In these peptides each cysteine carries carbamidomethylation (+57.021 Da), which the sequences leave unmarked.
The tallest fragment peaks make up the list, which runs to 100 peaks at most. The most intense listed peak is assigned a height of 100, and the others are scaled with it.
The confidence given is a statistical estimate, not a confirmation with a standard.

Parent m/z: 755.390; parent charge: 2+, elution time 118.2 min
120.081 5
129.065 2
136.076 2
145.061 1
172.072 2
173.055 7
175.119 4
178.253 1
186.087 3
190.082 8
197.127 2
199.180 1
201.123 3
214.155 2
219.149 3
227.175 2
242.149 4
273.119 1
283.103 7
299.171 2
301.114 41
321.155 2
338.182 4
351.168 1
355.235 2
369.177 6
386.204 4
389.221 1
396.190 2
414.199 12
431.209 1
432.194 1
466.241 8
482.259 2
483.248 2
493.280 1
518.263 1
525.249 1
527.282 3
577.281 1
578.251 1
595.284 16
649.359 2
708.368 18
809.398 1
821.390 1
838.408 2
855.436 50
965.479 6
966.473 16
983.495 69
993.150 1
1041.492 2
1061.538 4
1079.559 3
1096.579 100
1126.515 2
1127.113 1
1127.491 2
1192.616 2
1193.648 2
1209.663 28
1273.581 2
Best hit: DGQILQFIEQYR (confidence 99%)
Modifications: none; Calculated mass: 1508.7623 Da; Cleavages seen: 10 of 11; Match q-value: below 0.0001; Protein: Glutamate--tRNA ligase (gltX, P67021); Taxon: Staphylococcus aureus; Precursor neutral mass: 1508.765 Da; Stretches of unproven order: D1-G2
Assigned peaks: y_1 at 175.119 | y_2 at 338.182 | y_3 at 466.241 | y_4 at 595.284 | y_5 at 708.368 | y_6 at 855.436 | y_7 at 983.495 | y_8 at 1096.579 | y_9 at 1209.663 | b_2 at 173.055 | b_3 at 301.114 | b_4 at 414.199 | b_5 at 527.282 | y_2-NH3 at 321.155 | y_4-NH3 at 578.251 | y_6-NH3 at 838.408 | y_7-H2O at 965.479 | y_7-NH3 at 966.473 | y_7-H2O(2+) at 483.248 | y_8-NH3 at 1079.559 | b_3-H2O at 283.103 | b_4-H2O at 396.190 | a_2 at 145.061 | a_3 at 273.119 | a_4 at 386.204 | internal-GQ at 186.087 | internal-IL-CO at 199.180 | internal-QI-CO at 214.155 | internal-IL at 227.175 | internal-QI at 242.149 | internal-GQI at 299.171 | internal-QIL at 355.235 | internal-LQF at 389.221 | internal-QFIE at 518.263 | immonium F at 120.081 | immonium Y at 136.076

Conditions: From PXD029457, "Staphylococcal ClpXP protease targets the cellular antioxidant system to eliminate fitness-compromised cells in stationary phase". The specimen is from Staphylococcus aureus. The peptides come from proteins digested with trypsin. Data were collected on Orbitrap Fusion Lumos.